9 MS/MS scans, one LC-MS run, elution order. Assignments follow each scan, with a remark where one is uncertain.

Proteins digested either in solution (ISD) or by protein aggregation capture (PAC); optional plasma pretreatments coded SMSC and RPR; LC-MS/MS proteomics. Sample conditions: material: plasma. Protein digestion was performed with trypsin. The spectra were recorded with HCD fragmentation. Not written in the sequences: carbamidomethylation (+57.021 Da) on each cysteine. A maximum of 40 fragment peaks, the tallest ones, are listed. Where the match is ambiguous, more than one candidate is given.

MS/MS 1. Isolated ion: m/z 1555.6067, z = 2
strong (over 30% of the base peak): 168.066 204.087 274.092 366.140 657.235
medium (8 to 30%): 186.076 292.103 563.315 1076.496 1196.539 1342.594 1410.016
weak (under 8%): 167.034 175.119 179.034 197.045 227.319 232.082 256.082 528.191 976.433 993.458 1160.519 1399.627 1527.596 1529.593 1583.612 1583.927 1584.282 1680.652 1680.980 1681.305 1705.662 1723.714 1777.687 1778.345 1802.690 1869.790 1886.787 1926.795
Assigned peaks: 175.12 = y1; 563.32 = y5; 168.07 = HexNAc-2H2O; 186.08 = HexNAc-H2O; 204.09 = HexNAc; 274.09 = NeuAc-H2O; 292.10 = NeuAc; 366.14 = HexHexNAc; 528.19 = Hex2HexNAc; 657.24 = HexHexNAcNeuAc; 993.46 = Y0; 1196.54 = Y1; 1399.63 = Y2; 1723.71 = Y4
Suggested sequence: NNSDISSTR with an N-glycan of about 2117 Da, composition not settled
How sure: fairly high

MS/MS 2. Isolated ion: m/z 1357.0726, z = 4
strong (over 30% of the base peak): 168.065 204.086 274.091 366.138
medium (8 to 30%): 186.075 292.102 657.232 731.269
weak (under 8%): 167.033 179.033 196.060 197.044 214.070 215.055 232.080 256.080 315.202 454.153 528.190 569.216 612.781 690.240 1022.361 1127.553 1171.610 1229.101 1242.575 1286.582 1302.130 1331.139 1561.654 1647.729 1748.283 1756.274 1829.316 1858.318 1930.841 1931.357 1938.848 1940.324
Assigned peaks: nothing assigned
Suggested sequence: no reliable match

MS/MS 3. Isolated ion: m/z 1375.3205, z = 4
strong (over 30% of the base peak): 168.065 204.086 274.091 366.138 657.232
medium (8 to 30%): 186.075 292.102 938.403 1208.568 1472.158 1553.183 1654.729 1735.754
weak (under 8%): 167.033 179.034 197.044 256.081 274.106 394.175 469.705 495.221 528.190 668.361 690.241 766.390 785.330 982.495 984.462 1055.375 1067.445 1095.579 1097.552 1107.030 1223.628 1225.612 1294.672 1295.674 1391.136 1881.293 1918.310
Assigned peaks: 766.39 = y7; 984.46 = y9; 1097.55 = y10; 1225.61 = y11; 1208.57 = y11-NH3; 168.07 = HexNAc-2H2O; 186.08 = HexNAc-H2O; 204.09 = HexNAc; 274.09 = NeuAc-H2O; 292.10 = NeuAc; 366.14 = HexHexNAc; 528.19 = Hex2HexNAc; 657.23 = HexHexNAcNeuAc; 1107.03 = Y0^2+; 1391.14 = Y3^2+; 1472.16 = Y4^2+; 1553.18 = Y5^2+
Suggested sequence: TLNQSSDELQLSMGNAMFVK carrying about 3285 Da of N-glycan of unsettled composition
How sure: fairly high

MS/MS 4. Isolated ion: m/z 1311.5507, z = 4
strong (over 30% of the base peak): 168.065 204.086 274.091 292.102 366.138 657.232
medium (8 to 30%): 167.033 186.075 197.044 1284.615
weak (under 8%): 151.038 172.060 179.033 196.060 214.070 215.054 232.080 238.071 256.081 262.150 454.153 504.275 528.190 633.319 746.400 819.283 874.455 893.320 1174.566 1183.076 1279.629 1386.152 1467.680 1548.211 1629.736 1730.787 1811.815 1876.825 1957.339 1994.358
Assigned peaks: 262.15 = y2; 504.28 = y4; 633.32 = y5; 746.40 = y6; 874.46 = y7; 1279.63 = y11; 168.07 = HexNAc-2H2O; 186.08 = HexNAc-H2O; 204.09 = HexNAc; 274.09 = NeuAc-H2O; 292.10 = NeuAc; 366.14 = HexHexNAc; 528.19 = Hex2HexNAc; 657.23 = HexHexNAcNeuAc; 1183.08 = Y0^2+; 1284.62 = Y1^2+; 1386.15 = Y2^2+; 1548.21 = Y4^2+
Suggested sequence: AALAAFNAQNNGSNFQLEEISR with an N-glycan of about 2878 Da, composition not settled
How sure: fairly high

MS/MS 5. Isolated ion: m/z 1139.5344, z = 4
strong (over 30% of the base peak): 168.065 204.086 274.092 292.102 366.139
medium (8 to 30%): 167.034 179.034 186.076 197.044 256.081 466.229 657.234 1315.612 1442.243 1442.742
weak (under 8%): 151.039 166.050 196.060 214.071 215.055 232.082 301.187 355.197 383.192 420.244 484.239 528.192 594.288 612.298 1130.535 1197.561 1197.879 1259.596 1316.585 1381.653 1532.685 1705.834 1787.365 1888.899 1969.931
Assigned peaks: nothing assigned
Suggested sequence: not identified

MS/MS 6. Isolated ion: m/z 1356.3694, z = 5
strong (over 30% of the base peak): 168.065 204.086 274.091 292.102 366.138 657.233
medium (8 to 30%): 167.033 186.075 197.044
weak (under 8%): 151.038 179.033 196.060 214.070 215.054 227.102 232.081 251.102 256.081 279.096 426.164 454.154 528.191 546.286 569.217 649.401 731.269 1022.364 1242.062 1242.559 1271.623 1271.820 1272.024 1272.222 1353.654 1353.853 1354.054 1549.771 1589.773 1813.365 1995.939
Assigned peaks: nothing assigned
Suggested sequence: unassigned

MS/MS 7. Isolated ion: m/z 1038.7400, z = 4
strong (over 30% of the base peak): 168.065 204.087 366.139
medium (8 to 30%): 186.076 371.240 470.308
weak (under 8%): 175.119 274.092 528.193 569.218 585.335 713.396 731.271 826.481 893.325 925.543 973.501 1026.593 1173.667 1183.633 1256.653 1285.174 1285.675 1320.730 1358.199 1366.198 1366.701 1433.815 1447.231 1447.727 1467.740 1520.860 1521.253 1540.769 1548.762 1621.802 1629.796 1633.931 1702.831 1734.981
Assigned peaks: 175.12 = y1; 371.24 = y3; 470.31 = y4; 585.34 = y5; 713.40 = y6; 826.48 = y7; 925.54 = y8; 1026.59 = y9; 1173.67 = y10; 1320.73 = y11; 1433.82 = y12; 1520.86 = y13; 1633.93 = y14; 1734.98 = y15; 973.50 = b9-NH3; 168.07 = HexNAc-2H2O; 186.08 = HexNAc-H2O; 204.09 = HexNAc; 366.14 = HexHexNAc; 528.19 = Hex2HexNAc; 1183.63 = Y1^2+; 1285.17 = Y2^2+; 1366.20 = Y3^2+; 1447.23 = Y4^2+; 1285.68 = Y2^2+ M+1; 1366.70 = Y3^2+ M+1; 1447.73 = Y4^2+ M+1
Suggested sequence: VSNQTLSLFFTVLQDVPVR with an N-glycan of about 1988 Da, composition not settled, taking the precursor as the M+1 isotope peak
How sure: fairly high

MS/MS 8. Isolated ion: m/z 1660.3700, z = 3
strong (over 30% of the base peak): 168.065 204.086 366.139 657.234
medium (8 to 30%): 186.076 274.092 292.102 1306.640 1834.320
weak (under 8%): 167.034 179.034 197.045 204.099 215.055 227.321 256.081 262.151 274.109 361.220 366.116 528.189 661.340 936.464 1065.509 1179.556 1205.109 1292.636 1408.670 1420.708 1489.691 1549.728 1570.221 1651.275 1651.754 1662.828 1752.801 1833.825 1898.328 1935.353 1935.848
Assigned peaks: 262.15 = y2; 361.22 = y3; 661.34 = y5; 936.46 = y7; 1065.51 = y8; 1179.56 = y9; 1292.64 = y10; 1420.71 = y11; 1549.73 = y12; 1662.83 = y13; 168.07 = HexNAc-2H2O; 186.08 = HexNAc-H2O; 204.09 = HexNAc; 274.09 = NeuAc-H2O; 292.10 = NeuAc; 366.14 = HexHexNAc; 528.19 = Hex2HexNAc; 657.23 = HexHexNAcNeuAc; 1205.11 = Y0^2+; 1306.64 = Y1^2+; 1570.22 = Y4^2+; 1651.28 = Y5^2+
Suggested sequence: MLN[Glycan:HexNAc5Hex6NeuAc2]TSSLLEQLNEQFNWVSR
How sure: fairly high
Formula: C203H324N36O105S
Calculated monoisotopic mass: 4978.0841 Da
Intensity explained: 86%

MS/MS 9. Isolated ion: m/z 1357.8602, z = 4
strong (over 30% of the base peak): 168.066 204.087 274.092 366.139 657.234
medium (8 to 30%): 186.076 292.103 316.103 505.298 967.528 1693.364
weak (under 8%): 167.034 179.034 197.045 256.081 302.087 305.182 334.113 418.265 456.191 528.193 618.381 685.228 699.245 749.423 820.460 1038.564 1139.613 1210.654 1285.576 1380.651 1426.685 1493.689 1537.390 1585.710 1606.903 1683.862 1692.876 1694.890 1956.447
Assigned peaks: nothing assigned
Suggested sequence: not identified